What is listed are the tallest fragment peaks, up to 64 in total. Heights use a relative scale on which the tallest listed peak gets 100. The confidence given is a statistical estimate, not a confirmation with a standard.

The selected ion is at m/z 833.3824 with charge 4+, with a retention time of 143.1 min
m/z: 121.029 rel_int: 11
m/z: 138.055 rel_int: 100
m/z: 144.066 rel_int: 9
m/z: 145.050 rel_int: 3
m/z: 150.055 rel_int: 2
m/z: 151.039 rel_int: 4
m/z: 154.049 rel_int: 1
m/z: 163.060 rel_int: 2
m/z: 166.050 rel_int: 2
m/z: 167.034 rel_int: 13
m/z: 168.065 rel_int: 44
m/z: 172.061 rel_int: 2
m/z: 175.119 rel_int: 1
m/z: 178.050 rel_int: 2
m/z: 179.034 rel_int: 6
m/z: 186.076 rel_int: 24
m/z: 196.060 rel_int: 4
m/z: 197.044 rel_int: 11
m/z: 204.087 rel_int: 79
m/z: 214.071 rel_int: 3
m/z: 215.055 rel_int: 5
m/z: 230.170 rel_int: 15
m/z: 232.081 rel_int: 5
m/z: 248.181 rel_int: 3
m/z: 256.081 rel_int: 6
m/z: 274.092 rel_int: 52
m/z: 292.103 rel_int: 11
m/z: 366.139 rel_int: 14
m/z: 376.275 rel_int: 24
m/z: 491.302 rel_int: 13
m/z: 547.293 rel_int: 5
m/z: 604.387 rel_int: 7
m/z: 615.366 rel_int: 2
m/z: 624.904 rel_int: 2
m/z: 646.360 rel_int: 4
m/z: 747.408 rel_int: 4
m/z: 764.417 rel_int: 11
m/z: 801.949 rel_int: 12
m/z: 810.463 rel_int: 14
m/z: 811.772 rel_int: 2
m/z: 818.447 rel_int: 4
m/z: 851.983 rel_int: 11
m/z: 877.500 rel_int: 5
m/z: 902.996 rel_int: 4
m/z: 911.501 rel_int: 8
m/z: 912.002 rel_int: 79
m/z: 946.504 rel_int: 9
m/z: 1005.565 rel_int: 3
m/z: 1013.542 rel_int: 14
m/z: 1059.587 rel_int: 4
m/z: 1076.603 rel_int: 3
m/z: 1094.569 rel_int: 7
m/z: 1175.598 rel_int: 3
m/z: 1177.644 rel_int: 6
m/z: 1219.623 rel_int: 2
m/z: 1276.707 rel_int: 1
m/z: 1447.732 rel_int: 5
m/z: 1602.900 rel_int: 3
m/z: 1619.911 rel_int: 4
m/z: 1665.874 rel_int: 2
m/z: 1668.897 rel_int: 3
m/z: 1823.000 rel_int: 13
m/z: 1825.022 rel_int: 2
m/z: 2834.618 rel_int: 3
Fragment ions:
376.275: y1 +K[TMT6plex]
491.302: y2 +D
604.387: y3 +I
764.417: y4 +C[Carbamidomethyl]
877.500: y5 +I
1005.565: y6 +Q
1076.603: y7 +A
1177.644: y8 +T
1276.707: y9 +V
615.366: b4
138.055: oxonium HexNAc fragment
144.066: oxonium HexNAc fragment
168.065: oxonium HexNAc-2H2O
186.076: oxonium HexNAc-H2O
204.087: oxonium HexNAc
274.092: oxonium NeuAc-H2O
292.103: oxonium NeuAc
366.139: oxonium HexHexNAc
810.463: Y0(2+)
912.002: Y1(2+)
1013.542: Y2(2+)
1094.569: Y3(2+)
1175.598: Y4(2+)
1619.911: Y0
1823.000: Y1
230.170: intact tag
Top hit: [TMT6plex]-N[Glycan:HexNAc3Hex5NeuAc1]VTAQIC[Carbamidomethyl]IDK[TMT6plex] (90%)
Mods: a TMT 6/10/11-plex tag on the N-terminus, an N-glycan of composition HexNAc3Hex5NeuAc1 on N1, carbamidomethylation on C7 and a TMT 6/10/11-plex tag on K10
Formula: C129[13C]8H230N20[15N]2O69S
Calculated monoisotopic mass: 3329.5095 Da
Error: -2.7 ppm
Explained intensity: 76%
Bonds covered: 9 of 9
Organism: Homo sapiens

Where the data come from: The analysed material came from Homo sapiens. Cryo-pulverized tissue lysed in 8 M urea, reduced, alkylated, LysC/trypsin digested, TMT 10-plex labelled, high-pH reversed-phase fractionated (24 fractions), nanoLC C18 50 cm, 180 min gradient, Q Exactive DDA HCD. Conditions of this sample: material: lung tissue; clinical group: never-smoker lung adenocarcinoma without EGFR or ALK alteration; extract: tryptic peptides, high-pH reversed-phase fraction, global proteome; fraction: 15. Enzymatic digestion was performed using trypsin. Spectra from Q Exactive, fragmentation method HCD.